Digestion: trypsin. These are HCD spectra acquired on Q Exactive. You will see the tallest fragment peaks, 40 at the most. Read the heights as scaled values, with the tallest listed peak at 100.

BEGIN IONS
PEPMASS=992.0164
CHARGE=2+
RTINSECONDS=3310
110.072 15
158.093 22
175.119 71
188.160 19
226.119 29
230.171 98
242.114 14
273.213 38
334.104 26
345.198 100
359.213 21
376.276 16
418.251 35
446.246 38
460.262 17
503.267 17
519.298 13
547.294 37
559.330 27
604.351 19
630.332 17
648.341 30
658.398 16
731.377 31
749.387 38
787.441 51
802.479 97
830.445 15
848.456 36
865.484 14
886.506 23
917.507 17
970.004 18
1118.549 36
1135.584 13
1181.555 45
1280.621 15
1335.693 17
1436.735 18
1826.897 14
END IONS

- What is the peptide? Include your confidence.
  {"[TMT6plex]-DTTTTVW[Dioxidation]DVVSATVAR": "90%"}

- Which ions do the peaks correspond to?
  [(345.20, "b1"), (230.17, "tag ion"), (802.48, "y8"), (175.12, "y1"), (1181.56, "b8"), (749.39, "b5"), (446.25, "b2"), (547.29, "b3"), (848.46, "b6"), (1118.55, "y10-NH3"), (418.25, "a2"), (731.38, "b5-H2O"), (648.34, "b4"), (334.10, "W[Dioxidation]D internal"), (158.09, "y1-NH3"), (1436.74, "y13"), (1335.69, "y12"), (630.33, "b4-H2O"), (917.51, "y9"), (830.45, "b6-H2O"), (1280.62, "b9"), (1135.58, "y10"), (519.30, "a3")]